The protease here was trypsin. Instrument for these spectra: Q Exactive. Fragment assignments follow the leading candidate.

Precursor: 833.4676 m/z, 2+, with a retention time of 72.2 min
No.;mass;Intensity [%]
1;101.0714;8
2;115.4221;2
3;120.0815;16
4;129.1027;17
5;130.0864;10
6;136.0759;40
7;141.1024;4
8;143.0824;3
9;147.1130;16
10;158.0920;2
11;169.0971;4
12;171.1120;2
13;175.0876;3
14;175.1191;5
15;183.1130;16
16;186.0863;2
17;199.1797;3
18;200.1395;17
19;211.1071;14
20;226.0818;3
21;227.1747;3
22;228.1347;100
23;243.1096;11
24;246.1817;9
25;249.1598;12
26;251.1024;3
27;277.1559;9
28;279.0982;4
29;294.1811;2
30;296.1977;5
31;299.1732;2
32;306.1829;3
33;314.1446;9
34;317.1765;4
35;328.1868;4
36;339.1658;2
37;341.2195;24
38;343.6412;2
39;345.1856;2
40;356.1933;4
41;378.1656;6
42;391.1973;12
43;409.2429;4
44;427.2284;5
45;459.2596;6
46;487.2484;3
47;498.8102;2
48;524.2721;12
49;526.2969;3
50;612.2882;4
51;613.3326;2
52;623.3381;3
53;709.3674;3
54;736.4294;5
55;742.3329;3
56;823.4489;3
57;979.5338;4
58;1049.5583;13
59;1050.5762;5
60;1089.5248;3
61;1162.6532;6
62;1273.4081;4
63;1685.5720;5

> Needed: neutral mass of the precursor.
It comes to 1664.921 Da, via (m/z − 1.00728) × 2.

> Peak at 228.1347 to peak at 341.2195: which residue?
The peaks are 113.0848 apart, matching leucine or isoleucine (L/I) with residue mass 113.0841.

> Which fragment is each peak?
101.0714 = imm(Q), 129.1027 = y1-H2O, 130.0864 = y1-NH3, 136.0759 = imm(Y), 147.1130 = y1, 158.0920 = int AN-CO, 186.0863 = int AN, 200.1395 = a2, 211.1071 = b2-NH3, 228.1347 = b2, 243.1096 = int NQ, 246.1817 = y2, 249.1598 = int LY-CO, 251.1024 = int DY-CO, 277.1559 = int LY, 279.0982 = int DY, 299.1732 = int LAN, 314.1446 = int ANQ, 328.1868 = int LVD, 341.2195 = b3, 356.1933 = int NQL, 378.1656 = int VDY, 391.1973 = int NLY, 409.2429 = y3, 427.2284 = int LANQ, 487.2484 = b4-NH3, 524.2721 = y4, 623.3381 = y5, 736.4294 = y6, 1049.5583 = y9, 1162.6532 = y10

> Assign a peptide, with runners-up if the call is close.
LNLYLANQLVDYVK, high

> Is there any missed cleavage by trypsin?
None were missed.

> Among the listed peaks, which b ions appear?
b2 and b3.